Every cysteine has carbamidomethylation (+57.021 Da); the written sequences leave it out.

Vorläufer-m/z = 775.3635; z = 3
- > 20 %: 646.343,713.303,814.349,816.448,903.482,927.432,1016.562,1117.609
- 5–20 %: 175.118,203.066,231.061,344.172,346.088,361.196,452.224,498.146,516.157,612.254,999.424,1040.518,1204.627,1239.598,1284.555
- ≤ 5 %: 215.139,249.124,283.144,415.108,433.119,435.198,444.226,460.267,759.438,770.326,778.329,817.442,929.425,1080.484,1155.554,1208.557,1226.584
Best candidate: LGTFFESCGVADLITTCYGGR
How sure: confident
Could also be: nothing close
Modifications: only the fixed ones
Chemical formula: C101H154N26O33S2
Precursor error: +3.2 ppm
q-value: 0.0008
Observed mass: 2323.069 Da
Order not fixed by the main ion series: L1-G9, Y18-G20
Fragment matches: 175.118 -> y1, 435.198 -> y4-NH3, 452.224 -> y4, 612.254 -> y5, 713.303 -> y6, 814.349 -> y7, 927.432 -> y8, 999.424 -> b9, 1040.518 -> y9, 1080.484 -> b10-H2O, 1155.554 -> y10, 1226.584 -> y11, 1284.555 -> b12

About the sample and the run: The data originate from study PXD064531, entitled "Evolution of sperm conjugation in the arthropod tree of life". The study traces how sperm conjugation evolved across arthropods and uses comparative proteomics of spermatostyles (sperm conjugate structures) from true bugs to test for molecular convergence with beetles. Spermatostyles pooled from several males were prepared in two replicate samples per species, each split into four gel slices. The sample: organism: Cuerna striata; material: spermatostyles (pooled from several males); extract: SDS-PAGE gel slice, in-gel tryptic digest; fraction: gel slice 2. The protein sample was treated with trypsin for digestion. The experiment used Orbitrap Fusion Lumos as its mass spectrometer.